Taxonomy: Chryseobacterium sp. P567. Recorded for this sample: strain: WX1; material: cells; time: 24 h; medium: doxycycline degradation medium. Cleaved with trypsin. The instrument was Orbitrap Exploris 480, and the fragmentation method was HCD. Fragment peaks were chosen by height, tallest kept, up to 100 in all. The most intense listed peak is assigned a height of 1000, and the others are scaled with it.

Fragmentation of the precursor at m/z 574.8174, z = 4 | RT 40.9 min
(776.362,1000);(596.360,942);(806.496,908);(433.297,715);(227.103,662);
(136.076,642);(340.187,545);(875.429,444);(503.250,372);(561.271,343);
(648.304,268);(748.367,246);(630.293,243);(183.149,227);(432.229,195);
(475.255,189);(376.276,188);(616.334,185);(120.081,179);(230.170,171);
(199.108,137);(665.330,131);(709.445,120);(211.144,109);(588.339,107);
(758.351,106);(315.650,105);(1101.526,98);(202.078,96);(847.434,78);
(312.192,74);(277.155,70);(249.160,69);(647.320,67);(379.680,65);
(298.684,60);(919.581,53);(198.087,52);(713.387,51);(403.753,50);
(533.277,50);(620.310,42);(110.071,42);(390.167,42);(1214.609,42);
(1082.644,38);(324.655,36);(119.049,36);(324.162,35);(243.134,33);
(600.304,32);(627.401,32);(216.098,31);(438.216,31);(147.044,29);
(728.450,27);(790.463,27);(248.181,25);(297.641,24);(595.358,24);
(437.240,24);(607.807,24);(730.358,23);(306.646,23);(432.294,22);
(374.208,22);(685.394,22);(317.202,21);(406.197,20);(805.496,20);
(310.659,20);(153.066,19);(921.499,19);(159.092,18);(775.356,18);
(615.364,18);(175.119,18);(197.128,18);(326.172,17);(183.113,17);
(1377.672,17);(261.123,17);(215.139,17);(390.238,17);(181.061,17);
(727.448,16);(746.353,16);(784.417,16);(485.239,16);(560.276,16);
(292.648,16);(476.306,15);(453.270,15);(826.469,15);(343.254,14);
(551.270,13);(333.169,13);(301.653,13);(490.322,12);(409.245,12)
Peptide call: (tmt)-SDESQVPEIYIPIYGK(tmt)
Confidence: firm
Modifications: a TMT 6/10/11-plex tag on the N-terminus and a TMT 6/10/11-plex tag on K16 | Mass error: +0.0 ppm | Intensity explained: 83% | Bond coverage: 14 of 15
Ions assigned: 776.362 b5; 596.360 y3; 806.496 y5; 433.297 y2; 227.103 internal PE; 136.076 Y immonium; 340.187 internal PEI; 875.429 b6; 503.250 internal PEIY; 561.271 b3; 648.304 b4; 748.367 a5; 630.293 b4-H2O; 183.149 internal IP-CO; 432.229 b2; 376.276 y1; 616.334 internal PEIYI; 230.170 tag ion; 199.108 internal PE-CO; 709.445 y4; 211.144 internal IP; 758.351 b5-H2O; 1101.526 b8; 847.434 a6; 277.155 internal IY; 249.160 internal IY-CO; 298.684 y3++; 919.581 y6; 198.087 internal SQ-H2O; 713.387 internal PEIYIP; 403.753 y5++; 533.277 a3; 620.310 a4; 1214.609 b9; 1082.644 y7; 243.134 internal EI; 216.098 internal SQ; 374.208 internal YIP; 317.202 b1; 406.197 internal EIY; 197.128 internal VP; 326.172 internal VPE; 1377.672 b10; 215.139 internal EI-CO; 390.238 internal IYI